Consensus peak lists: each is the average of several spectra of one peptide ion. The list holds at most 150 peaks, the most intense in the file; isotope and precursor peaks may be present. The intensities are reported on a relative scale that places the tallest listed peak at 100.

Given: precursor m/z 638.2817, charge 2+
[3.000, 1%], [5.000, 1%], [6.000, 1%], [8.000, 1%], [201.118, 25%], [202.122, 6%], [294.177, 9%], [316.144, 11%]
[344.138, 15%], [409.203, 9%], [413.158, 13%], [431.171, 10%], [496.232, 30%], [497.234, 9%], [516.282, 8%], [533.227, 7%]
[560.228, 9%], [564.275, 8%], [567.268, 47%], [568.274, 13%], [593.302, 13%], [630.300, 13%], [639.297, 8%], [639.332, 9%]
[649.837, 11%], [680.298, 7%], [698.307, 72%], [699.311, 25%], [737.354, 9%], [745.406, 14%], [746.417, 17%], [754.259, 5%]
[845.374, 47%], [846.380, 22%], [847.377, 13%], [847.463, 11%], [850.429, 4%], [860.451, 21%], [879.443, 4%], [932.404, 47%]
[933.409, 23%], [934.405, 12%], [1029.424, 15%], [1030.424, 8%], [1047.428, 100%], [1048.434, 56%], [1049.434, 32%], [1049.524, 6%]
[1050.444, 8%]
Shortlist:
1. DIDSFMASDFK [near certain]
Modifications: none
Share of listed intensity explained: 80%
Protein: Bifunctional dihydrofolate reductase-thymidylate synthase (DRTS, O81395)
Position in protein: 495-505
Protein's organism: Zea mays
Order not shown by the fragments: D1-I2, F10-K11
Annotated peaks: 201.12 is a2+, 202.12 is a2+ iso1, 294.18 is y2+, 316.14 is a3+, 344.14 is b3+, 409.20 is y3+, 413.16 is b4-H2O+, 431.17 is b4+, 496.23 is y4+, 497.23 is y4+ iso1, 560.23 is b5-H2O+, 567.27 is y5+, 568.27 is y5+ iso1, 680.30 is y6-H2O+, 698.31 is y6+, 699.31 is y6+ iso1, 845.37 is y7+, 846.38 is y7+ iso1, 847.38 is y7+ iso2, 932.40 is y8+, 933.41 is y8+ iso1, 934.41 is y8+ iso2, 1029.42 is y9-H2O+, 1030.42 is y9-H2O+ iso1, 1047.43 is y9+, 1048.43 is y9+ iso1, 1049.43 is y9+ iso2, 1050.44 is y9+ iso3

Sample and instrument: Species: Zea mays. These are CID spectra.